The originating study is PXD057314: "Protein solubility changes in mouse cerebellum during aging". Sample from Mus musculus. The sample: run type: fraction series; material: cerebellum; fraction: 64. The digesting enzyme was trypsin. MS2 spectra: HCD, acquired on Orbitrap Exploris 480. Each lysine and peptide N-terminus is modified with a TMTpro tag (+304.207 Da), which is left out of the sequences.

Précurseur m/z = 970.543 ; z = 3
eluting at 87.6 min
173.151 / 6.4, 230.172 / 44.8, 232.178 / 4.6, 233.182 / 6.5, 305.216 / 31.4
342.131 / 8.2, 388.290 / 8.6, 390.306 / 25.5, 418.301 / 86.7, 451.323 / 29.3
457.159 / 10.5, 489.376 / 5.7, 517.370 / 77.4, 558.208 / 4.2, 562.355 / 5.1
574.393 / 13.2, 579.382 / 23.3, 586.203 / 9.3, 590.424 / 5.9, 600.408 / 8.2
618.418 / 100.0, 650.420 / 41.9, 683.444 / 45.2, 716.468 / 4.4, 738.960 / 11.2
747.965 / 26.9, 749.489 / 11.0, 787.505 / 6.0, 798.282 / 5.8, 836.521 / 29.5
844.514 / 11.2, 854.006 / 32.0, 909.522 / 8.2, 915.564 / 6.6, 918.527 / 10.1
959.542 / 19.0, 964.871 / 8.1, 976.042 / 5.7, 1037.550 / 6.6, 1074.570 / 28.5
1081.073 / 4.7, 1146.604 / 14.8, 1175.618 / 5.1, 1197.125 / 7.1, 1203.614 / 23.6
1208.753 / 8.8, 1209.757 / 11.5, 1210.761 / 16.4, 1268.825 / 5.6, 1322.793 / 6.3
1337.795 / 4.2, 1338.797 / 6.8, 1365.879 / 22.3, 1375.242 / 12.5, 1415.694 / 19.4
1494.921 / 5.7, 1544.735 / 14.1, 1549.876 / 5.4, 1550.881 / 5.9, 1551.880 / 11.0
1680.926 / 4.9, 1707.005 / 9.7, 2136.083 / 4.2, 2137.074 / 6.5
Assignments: 305.216 = tag ion; 342.131 = internal PED; 390.306 = a1; 418.301 = b1; 451.323 = y1; 457.159 = internal PEDD; 489.376 = a2; 517.370 = b2; 562.355 = y2-NH3; 579.382 = y2; 586.203 = internal PEDDE; 590.424 = a3; 600.408 = b3-H2O; 618.418 = b3; 650.420 = y3; 683.444 = y7++; 716.468 = internal PKSV; 738.960 = y8-H2O++; 747.965 = y8++; 749.489 = y4; 787.505 = internal PKSVA; 836.521 = y5; 844.514 = b5; 854.006 = y10++; 909.522 = y11-H2O++; 915.564 = internal PKSVAQ; 918.527 = y11++; 959.542 = b6; 964.871 = parent-NH3+++; 976.042 = y12++; 1037.550 = b13++; 1074.570 = b7; 1081.073 = b14++; 1146.604 = y15++; 1175.618 = a8; 1197.125 = y16++; 1203.614 = b8; 1268.825 = y6; 1365.879 = y7; 1415.694 = b10; 1494.921 = y8; 1544.735 = b11; 1707.005 = y10
Top hit: LVTPEDDEPDEPKSVAQK
P(correct): 0.99
Theoretical neutral mass: 2908.5851 Da
From protein: Protein VAC14 homolog (Vac14, Q80WQ2)
Species: Mus musculus
Residues the ladder does not order: P4-E5, P9-D10